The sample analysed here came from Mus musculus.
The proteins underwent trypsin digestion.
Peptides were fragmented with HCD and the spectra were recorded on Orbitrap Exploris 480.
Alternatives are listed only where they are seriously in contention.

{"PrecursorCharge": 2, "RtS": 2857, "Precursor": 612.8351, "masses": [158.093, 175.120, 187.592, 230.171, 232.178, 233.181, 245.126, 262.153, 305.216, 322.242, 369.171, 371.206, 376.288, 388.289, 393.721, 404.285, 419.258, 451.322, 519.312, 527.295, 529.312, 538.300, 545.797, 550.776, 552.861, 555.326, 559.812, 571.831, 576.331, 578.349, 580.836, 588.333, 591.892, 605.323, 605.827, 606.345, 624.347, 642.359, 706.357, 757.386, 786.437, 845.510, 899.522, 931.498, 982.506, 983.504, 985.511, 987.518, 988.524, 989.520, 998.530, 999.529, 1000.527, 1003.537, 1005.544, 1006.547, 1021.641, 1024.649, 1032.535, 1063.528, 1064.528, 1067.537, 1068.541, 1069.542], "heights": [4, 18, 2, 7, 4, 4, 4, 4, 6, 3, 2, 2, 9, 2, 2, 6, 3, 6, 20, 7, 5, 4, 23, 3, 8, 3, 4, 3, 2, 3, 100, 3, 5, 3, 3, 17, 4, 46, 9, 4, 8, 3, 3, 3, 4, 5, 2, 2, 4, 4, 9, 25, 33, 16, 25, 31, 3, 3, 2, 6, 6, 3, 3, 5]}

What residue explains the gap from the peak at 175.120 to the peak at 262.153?
gap=87.033; residue=serine (S); residue mass=87.032

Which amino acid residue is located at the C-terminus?
Arginine (R).

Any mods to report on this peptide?
Yes. Modification(s): a TMTpro tag on the N-terminus and oxidation on M5.

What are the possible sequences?
[TMTpro]-VDSPM[Oxidation]LSR (confident)

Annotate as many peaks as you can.
y1-NH3+ = 158.093, y1+ = 175.120, y2-NH3+ = 245.126, y2+ = 262.153, intact tag = 305.216, a1+ = 376.288, b1+ = 404.285, b2+ = 519.312, y5-CH4SO+ = 555.326, a3+ = 578.349, prec-CH4SO++ = 580.836, b3-H2O+ = 588.333, b3+ = 606.345, y6-CH4SO+ = 642.359, y6+ = 706.357, y7-CH4SO+ = 757.386, b5-CH4SO+ = 786.437, b6-CH4SO+ = 899.522, b7-H2O+ = 1032.535

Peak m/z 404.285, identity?
The peak at m/z 404.285 is assigned to b1+, which represents the first residue (V), charge 1+.